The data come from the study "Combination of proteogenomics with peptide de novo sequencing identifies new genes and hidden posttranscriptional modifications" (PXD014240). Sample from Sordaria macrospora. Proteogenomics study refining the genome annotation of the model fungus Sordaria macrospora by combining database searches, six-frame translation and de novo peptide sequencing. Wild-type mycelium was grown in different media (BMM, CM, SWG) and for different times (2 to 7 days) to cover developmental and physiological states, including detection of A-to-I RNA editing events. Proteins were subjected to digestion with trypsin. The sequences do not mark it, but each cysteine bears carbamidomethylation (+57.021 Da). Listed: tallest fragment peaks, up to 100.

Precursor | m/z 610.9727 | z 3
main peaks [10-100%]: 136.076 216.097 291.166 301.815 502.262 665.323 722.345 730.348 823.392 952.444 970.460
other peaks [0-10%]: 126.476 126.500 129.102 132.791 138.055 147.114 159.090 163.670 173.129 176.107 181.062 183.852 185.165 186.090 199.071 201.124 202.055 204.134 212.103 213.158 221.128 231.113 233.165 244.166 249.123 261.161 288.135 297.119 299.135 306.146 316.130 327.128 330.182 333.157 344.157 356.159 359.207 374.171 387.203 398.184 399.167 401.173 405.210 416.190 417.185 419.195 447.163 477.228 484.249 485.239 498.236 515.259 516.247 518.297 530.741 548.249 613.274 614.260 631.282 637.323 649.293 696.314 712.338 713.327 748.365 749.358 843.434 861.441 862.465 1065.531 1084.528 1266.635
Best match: SQQGFTVLFTGYPNSGK (secure)
Share of listed intensity explained: 81%
Bonds covered: 15 of 16
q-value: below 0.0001
Species: Sordaria macrospora
Measured neutral mass: 1829.896 Da
Peaks accounted for:
* 502.262 = y5
* 722.345 = y7
* 823.392 = y8
* 970.460 = y9
* 136.076 = imm. Y
* 730.348 = b7-18
* 216.097 = b2
* 665.323 = y6
* 291.166 = y3
* 952.444 = y9-18
* 631.282 = b6-18
* 748.365 = b7
* 485.239 = y5-17
* 288.135 = int GFT-18
* 221.128 = int FT-28
* 212.103 = int PN
* 299.135 = int PNS
* 649.293 = b6
* 1065.531 = y10-18
* 405.210 = y4
* 129.102 = y1-18
* 173.129 = int TV-28
* 249.123 = int FT
* 861.441 = b8
* 843.434 = b8-18
* 233.165 = int LF-28
* 306.146 = int GFT
* 333.157 = int QGF
* 344.157 = b3
* 484.249 = y5-18
* 387.203 = y4-18
* 147.114 = y1
* 201.124 = int TV
* 356.159 = int PNSG
* 548.249 = b5
* 1266.635 = y12-17
* 199.071 = b2-17
* 261.161 = int LF
* 401.173 = b4
* 231.113 = int FT-18
* 477.228 = y9-17^2+
* 185.165 = int VL-28
* 213.158 = int VL
* 327.128 = b3-17
* 204.134 = y2